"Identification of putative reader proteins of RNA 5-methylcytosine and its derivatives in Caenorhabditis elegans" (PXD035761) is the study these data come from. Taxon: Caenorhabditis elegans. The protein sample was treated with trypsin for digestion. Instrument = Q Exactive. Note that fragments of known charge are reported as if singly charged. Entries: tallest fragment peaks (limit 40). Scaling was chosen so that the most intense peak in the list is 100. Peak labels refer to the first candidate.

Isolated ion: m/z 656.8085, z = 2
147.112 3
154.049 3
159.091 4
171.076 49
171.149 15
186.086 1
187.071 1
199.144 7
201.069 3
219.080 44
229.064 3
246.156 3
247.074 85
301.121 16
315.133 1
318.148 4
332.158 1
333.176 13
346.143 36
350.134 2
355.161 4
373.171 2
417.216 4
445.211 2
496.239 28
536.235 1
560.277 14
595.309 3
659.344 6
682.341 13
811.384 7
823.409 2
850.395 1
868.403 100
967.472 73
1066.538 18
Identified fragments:
| m/z | ion |
|---|---|
| 147.112 | y(1) +K |
| 333.176 | y(3) +GE |
| 496.239 | y(4) +Y |
| 595.309 | y(5) +V |
| 682.341 | y(6) +S |
| 811.384 | y(7) +E |
| 868.403 | y(8) +G |
| 967.472 | y(9) +V |
| 1066.538 | y(10) +V |
| 247.074 | b(2) +N[+0.9840]M |
| 346.143 | b(3) +V |
| 445.211 | b(4) +V |
| 850.395 | y(8)-H2O |
| 229.064 | b(2)-H2O |
| 219.080 | a(2) |
| 318.148 | a(3) |
| 417.216 | a(4) |
| 171.149 | int(VV-CO) |
| 187.071 | int(GE) |
| 199.144 | int(VV) |
| 350.134 | int(YGE) |
| 373.171 | int(VGES) |
Peptide: N[+0.9840]MVVGESVYGEK
Probability correct: 98%
Formula: C56H89N13O21S; Theoretical neutral mass: 1311.6017 Da; Intensity explained: 81%; Bond coverage: 9 of 11; Protein: rRNA 2'-O-methyltransferase fibrillarin (fib-1, Q22053); Location: 141-152; Neutral mass: 1311.602 Da